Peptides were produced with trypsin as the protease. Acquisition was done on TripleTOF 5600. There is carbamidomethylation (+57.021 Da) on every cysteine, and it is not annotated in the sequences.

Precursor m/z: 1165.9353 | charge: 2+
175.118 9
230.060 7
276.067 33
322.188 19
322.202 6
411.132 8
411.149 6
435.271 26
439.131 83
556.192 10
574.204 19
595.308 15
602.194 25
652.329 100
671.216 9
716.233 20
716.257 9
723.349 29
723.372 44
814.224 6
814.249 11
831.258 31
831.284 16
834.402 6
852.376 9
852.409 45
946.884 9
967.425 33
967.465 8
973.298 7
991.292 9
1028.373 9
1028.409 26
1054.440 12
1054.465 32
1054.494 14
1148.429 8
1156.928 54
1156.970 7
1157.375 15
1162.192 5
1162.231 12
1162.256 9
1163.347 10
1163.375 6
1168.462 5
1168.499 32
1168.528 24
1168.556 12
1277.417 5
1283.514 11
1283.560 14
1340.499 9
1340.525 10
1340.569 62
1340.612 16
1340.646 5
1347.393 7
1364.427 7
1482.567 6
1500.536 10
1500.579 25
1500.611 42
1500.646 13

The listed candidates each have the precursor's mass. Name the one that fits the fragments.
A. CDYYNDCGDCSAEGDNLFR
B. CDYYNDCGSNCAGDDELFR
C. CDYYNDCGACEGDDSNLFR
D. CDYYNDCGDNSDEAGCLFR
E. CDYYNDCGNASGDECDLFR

D fits best.

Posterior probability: 99%
Annotated peaks:
| m/z | ion |
|---|---|
| 175.12 | y1 |
| 276.07 | b2 |
| 322.19 | y2 |
| 411.13 | a3 |
| 435.27 | y3 |
| 439.13 | b3 |
| 595.31 | y4 |
| 602.19 | b4 |
| 652.33 | y5 |
| 716.23 | b5 |
| 723.35 | y6 |
| 814.22 | b6-NH3 |
| 831.26 | b6 |
| 834.40 | y7-H2O |
| 852.41 | y7 |
| 967.43 | y8 |
| 973.30 | b7-H2O |
| 991.29 | b7 |
| 1028.41 | y17^2+ |
| 1054.47 | y9 |
| 1156.93 | p-H2O^2+ |
| 1163.35 | b9 |
| 1168.50 | y10 |
| 1283.51 | y11 |
| 1340.57 | y12 |
| 1347.39 | b11-NH3 |
| 1364.43 | b11 |
| 1482.57 | y13-H2O |
| 1500.58 | y13 |